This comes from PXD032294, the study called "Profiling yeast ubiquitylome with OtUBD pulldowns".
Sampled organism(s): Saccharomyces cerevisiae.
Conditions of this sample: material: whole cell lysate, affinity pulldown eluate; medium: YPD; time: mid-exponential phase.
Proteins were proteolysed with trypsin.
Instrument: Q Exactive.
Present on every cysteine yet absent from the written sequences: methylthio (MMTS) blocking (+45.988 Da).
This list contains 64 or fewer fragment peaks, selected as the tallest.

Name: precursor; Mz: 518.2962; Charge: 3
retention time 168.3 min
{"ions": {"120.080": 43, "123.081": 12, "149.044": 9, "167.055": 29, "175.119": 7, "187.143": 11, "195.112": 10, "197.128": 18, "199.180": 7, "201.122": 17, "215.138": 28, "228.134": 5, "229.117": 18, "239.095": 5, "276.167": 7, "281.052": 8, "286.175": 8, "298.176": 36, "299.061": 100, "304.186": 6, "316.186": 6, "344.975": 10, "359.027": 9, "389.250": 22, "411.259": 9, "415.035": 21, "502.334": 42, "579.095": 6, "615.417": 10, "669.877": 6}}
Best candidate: INFLESSFLLLTR
Probability correct: 0.99
Also possible: n/a
Elemental formula: C73H117N17O20
Calculated monoisotopic mass: 1551.8661 Da
Backbone bonds with an ion: 6 of 12
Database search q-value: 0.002
From protein: E3 ubiquitin-protein ligase TOM1 (TOM1, Q03280)
Taxon: Saccharomyces cerevisiae
Residues the ladder does not order: I1-N2, F3-F8
Fragment matches: y1 +R at 175.119, y2 +T at 276.167, y3 +L at 389.250, y4 +L at 502.334, y5 +L at 615.417, b2 +IN at 228.134, imm F at 120.080